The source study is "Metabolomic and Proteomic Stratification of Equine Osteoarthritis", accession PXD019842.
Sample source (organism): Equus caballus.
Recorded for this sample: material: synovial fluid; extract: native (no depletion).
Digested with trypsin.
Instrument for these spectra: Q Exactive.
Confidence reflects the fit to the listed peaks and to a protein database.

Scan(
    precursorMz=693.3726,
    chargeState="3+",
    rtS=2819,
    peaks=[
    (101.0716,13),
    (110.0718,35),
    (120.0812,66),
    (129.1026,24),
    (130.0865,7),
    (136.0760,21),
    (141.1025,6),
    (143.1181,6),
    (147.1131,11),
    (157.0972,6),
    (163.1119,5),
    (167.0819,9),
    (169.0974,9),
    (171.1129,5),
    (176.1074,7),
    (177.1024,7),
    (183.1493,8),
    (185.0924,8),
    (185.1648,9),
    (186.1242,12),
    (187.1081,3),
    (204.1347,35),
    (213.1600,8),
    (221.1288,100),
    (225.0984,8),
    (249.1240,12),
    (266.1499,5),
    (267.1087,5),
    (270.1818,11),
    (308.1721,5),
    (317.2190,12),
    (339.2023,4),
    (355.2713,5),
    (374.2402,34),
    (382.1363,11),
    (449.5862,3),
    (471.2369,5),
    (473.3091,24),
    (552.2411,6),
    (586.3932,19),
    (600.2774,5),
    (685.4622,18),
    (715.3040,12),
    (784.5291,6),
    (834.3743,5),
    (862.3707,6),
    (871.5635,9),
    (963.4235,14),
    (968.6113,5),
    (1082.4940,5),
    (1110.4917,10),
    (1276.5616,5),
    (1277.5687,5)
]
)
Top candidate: TFYGLHEDFPSVVLVGLGK
Posterior probability: 0.99
Modifications: none; Calculated monoisotopic mass: 2077.0884 Da; Error: +3.6 ppm; Bonds covered: 12 of 18; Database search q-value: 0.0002; From protein: Cytosol aminopeptidase (LAP3, A0A3Q2HRL1); Species: Equus caballus; Stretches of unproven order: T1-F2, Y3-D8
Marked peaks:
221.1288: a2
120.0812: imm. F
204.1347: y2
110.0718: imm. H
374.2402: y4
473.3091: y5
129.1026: y1-H2O
136.0760: imm. Y
586.3932: y6
685.4622: y7
963.4235: b8
249.1240: b2
186.1242: y2-H2O
317.2190: y3
382.1363: internal HED
147.1131: y1
270.1818: internal LVG
1110.4917: b9
167.0819: internal PS-H2O
185.1648: internal VL-CO
871.5635: y9
185.0924: internal PS
213.1600: internal VL
130.0865: y1-NH3
784.5291: y8
157.0972: internal VG
143.1181: internal GL-CO
1277.5687: b11-H2O isotope
1276.5616: b11-H2O
308.1721: internal GLH
267.1087: internal HE
1082.4940: a9
968.6113: y10
171.1129: internal GL
471.2369: internal YGLH
187.1081: y2-NH3